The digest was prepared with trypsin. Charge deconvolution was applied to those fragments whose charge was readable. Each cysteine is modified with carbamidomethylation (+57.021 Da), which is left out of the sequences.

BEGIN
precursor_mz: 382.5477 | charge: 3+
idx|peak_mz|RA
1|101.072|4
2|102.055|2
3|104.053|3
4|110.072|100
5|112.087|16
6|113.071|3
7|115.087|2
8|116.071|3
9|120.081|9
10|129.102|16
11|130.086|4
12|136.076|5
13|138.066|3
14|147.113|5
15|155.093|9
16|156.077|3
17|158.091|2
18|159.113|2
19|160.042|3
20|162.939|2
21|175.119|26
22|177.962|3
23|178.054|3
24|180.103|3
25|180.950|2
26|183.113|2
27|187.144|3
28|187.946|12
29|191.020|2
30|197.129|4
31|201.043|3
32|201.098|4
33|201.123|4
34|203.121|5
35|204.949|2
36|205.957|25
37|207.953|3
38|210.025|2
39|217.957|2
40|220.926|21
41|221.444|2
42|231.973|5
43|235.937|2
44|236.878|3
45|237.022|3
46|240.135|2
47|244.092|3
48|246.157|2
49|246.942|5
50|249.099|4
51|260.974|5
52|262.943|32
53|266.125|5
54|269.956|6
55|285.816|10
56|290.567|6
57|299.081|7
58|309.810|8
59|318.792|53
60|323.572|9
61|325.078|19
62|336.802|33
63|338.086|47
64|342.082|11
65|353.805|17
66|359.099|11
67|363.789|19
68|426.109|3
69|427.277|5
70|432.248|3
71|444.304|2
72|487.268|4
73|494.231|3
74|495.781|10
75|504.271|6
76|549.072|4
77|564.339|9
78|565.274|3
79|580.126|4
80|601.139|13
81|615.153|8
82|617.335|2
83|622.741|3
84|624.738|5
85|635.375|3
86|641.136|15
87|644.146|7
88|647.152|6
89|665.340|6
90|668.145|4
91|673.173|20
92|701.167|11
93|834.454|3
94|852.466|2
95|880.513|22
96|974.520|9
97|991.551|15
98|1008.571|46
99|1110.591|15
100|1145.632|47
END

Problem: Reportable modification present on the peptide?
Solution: No, none to report.

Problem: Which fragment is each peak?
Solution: 101.072: imm. Q; 110.072: imm. H; 112.087: imm. R-NH3; 158.091: y1-NH3; 175.119: y1; 249.099: b2-NH3; 266.125: b2; 427.277: y3-NH3; 432.248: y7-NH3²⁺; 444.304: y3; 495.781: y8-H2O²⁺; 564.339: y4-NH3; 565.274: b5; 635.375: y5-NH3; 880.513: y7; 991.551: y8-NH3; 1008.571: y8; 1145.632: prec

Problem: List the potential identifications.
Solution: HQDLAHLRR, probability 0.99

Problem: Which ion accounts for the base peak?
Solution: Peak m/z 110.072 -> imm. H: the immonium ion of histidine.

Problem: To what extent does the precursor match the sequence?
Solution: The error is -0.1 ppm, given a calculated m/z of 382.5477.

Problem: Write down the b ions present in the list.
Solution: b2 and b5.

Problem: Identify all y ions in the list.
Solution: y1, y3, y7 and y8.